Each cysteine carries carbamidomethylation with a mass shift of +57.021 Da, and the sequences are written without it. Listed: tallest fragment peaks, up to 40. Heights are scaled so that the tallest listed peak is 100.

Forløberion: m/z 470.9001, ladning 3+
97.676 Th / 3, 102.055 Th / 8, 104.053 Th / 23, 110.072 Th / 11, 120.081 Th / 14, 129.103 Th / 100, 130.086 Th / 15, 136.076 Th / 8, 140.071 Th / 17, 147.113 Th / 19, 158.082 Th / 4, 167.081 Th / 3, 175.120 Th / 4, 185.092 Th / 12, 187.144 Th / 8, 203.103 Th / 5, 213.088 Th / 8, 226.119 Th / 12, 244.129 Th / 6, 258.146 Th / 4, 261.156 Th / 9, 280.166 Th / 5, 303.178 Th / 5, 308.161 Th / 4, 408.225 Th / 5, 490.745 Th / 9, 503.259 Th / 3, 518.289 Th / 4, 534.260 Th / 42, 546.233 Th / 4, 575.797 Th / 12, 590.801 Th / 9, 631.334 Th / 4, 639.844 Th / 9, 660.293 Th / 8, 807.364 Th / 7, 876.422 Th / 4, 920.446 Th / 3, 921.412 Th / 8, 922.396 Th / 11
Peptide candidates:
* ETISGRTEEFNK (0.99)
Modified residues: none
Chemical formula: C59H95N17O23
Calculated mass: 1409.6787 Da
Explained intensity: 56%
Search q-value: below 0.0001
Organism: Leishmania tarentolae
Measured neutral mass: 1409.678 Da
Stretches of unproven order: E1-T2, G5-E9
Marked peaks: 147.113 -> y(1), 261.156 -> y(2), 408.225 -> y(3), 490.745 -> y(8)++, 534.260 -> y(9)++, 590.801 -> y(10)++, 129.103 -> y(1)-H2O, 130.086 -> y(1)-NH3, 244.129 -> y(2)-NH3, 213.088 -> b(2)-H2O, 102.055 -> a(1), 203.103 -> a(2), 258.146 -> internal ISG, 120.081 -> immonium F

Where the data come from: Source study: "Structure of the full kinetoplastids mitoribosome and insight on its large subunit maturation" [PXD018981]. The study's record names Leishmania tarentolae and Trypanosoma cruzi cruzi. Digestion of the proteins employed trypsin. The measurements used Q Exactive as the mass spectrometer and HCD for fragmentation.